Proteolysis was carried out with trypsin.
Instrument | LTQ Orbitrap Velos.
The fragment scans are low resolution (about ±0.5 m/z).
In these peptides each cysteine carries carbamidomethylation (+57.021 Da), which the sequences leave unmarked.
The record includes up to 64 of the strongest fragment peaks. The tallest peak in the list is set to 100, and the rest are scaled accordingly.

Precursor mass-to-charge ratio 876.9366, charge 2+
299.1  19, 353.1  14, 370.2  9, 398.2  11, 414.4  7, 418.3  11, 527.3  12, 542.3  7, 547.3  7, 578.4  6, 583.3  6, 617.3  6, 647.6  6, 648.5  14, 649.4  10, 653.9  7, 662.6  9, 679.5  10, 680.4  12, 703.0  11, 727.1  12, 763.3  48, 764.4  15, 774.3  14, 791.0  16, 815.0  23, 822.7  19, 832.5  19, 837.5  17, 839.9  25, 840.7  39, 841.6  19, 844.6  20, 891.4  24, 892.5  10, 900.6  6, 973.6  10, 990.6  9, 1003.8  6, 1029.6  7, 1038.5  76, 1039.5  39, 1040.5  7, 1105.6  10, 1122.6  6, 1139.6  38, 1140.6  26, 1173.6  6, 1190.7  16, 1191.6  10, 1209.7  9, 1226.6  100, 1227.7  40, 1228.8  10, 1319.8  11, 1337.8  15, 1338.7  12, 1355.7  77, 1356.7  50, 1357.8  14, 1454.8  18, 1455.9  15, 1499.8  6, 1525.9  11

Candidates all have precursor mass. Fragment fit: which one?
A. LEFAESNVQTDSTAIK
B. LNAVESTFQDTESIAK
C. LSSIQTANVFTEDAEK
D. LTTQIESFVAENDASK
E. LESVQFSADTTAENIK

Candidate B. b and y ions matched: 1 for A, 16 for B, 1 for C, 0 for D and 3 for E.

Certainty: confident
Fragment annotation:
y4 418.3
y5 547.3
y6 648.5
y8 891.4
y9 1038.5
y10 1139.6
y11 1226.6
y12 1355.7
y13 1454.8
y14 1525.9
b3 299.1
b4 398.2
b5 527.3
b9 990.6
b10 1105.6
y10-NH3 1122.6
y11-NH3 1209.7
b9-NH3 973.6
a4 370.2
y7 or y14^2+ 763.3
y8 13C 892.5
y9 13C 1039.5
y10 13C 1140.6
y11 13C 1227.7
y12 13C 1356.7
y13 13C 1455.9